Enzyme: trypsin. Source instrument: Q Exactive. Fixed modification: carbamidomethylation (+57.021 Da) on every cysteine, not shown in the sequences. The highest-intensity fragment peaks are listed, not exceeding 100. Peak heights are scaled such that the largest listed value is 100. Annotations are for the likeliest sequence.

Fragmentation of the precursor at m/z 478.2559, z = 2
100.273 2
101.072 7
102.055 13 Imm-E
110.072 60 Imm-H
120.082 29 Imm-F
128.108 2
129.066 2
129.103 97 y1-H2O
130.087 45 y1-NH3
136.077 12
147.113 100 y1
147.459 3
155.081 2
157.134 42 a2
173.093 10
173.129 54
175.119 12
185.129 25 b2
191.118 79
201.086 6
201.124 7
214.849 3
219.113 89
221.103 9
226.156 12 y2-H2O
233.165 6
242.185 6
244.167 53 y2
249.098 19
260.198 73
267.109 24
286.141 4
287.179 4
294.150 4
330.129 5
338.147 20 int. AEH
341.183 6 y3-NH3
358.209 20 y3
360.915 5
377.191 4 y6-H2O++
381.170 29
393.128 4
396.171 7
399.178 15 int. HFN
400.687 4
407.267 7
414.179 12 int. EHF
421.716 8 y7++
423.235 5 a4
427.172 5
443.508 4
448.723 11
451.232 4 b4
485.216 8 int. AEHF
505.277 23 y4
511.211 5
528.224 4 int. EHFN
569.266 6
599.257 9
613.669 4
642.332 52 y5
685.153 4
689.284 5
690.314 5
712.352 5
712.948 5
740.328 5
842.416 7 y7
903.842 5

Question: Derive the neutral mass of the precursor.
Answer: 954.497 Da, from (m/z − 1.00728) × 2.

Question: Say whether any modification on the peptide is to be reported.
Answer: No, none to report.

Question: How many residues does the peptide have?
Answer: Residues: 8.

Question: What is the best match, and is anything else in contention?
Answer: LAEHFNPK, probability 99%